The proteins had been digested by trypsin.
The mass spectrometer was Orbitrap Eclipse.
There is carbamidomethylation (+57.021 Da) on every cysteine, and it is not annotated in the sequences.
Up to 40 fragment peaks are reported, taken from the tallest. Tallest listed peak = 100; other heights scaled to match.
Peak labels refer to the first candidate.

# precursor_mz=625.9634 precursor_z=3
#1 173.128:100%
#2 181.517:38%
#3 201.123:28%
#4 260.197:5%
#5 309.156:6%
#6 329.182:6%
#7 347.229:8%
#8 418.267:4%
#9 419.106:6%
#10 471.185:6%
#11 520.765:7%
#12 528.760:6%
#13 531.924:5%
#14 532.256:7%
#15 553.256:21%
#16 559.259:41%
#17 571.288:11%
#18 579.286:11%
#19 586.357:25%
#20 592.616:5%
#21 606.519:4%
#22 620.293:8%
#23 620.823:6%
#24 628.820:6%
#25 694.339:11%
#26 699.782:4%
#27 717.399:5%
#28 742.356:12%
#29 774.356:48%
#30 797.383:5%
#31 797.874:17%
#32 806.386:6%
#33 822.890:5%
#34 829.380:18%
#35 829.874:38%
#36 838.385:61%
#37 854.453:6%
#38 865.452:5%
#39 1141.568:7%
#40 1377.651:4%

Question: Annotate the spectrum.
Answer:
260.197,y_2
347.229,y_3
418.267,y_4
586.357,y_6
717.399,y_7
854.453,y_8
520.765,y_10(2+)
1141.568,y_11
571.288,y_11(2+)
620.823,y_12(2+)
694.339,y_13(2+)
774.356,y_14(2+)
838.385,y_15(2+)
559.259,y_15(3+)
201.123,b_2
329.182,b_3
742.356,y_14-CH4SO(2+)
806.386,y_15-CH4SO(2+)
829.380,y_15-H2O(2+)
829.874,y_15-NH3(2+)
173.128,a_2
620.293,p-NH3(3+)

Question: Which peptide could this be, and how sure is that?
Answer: TVQCM[Oxidation]VTGEHMPAASIK
Match confidence: high, 99%